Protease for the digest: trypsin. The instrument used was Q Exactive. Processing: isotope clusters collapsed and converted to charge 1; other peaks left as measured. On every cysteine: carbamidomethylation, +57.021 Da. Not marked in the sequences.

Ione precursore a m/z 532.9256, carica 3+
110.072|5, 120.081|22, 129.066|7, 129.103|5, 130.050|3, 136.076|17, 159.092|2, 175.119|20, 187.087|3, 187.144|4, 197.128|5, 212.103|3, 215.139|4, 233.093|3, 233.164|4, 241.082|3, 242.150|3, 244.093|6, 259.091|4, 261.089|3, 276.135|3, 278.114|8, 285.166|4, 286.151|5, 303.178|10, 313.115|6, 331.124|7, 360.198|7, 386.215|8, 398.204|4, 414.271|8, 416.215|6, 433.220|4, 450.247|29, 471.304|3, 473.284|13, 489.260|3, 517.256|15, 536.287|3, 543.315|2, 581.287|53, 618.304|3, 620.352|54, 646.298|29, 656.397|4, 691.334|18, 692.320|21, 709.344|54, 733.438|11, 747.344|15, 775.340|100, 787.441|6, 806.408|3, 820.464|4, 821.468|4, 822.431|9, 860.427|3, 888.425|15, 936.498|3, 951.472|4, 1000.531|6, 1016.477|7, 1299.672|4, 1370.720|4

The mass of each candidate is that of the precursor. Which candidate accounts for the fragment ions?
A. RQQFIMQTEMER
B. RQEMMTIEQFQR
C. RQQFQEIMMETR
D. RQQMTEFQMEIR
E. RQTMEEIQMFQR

Answer: E
The number of matched b and y ions is 3 for A, 4 for B, 2 for C, 2 for D and 14 for E.

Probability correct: 99%
Fragment ions: 175.119 y1 | 303.178 y2 | 450.247 y3 | 581.287 y4 | 709.344 y5 | 822.431 y6 | 951.472 y7 | 285.166 b2 | 386.215 b3 | 517.256 b4 | 646.298 b5 | 775.340 b6 | 888.425 b7 | 1016.477 b8 | 286.151 y2-NH3 | 433.220 y3-NH3 | 692.320 y5-NH3 | 489.260 a4 | 618.304 a5 | 747.344 a6 | 860.427 a7 | 241.082 int. EE-H2O | 242.150 int. IQ | 259.091 int. EE | 261.089 int. ME | 276.135 int. FQ | 120.081 imm(F)